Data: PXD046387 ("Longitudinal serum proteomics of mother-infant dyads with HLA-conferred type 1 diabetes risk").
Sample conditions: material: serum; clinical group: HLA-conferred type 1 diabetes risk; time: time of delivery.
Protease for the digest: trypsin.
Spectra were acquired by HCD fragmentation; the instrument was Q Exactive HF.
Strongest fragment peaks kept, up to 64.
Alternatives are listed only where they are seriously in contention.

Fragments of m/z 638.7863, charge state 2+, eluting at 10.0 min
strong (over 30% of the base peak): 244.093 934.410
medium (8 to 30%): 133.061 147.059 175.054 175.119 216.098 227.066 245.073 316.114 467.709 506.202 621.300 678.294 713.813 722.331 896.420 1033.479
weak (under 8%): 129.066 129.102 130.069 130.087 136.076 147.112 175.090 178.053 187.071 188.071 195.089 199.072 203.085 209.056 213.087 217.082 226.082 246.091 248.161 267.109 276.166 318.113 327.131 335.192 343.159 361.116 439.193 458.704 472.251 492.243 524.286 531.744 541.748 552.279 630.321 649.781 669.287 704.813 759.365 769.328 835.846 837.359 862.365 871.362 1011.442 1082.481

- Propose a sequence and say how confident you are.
  DQVPDTESETR (0.99)

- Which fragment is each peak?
  y1+ at 175.119 | internal-DT-H2O at 199.072 | internal-PD at 213.087 | a2+ at 216.098 | internal-DT at 217.082 | b2-H2O+ at 226.082 | b2-NH3+ at 227.066 | b2+ at 244.093 | y2+ at 276.166 | b3+ at 343.159 | y8-H2O++ at 458.704 | y8++ at 467.709 | y4+ at 492.243 | y6+ at 722.331 | y7+ at 837.359 | y8+ at 934.410 | y9+ at 1033.479

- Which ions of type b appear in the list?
  b2 and b3.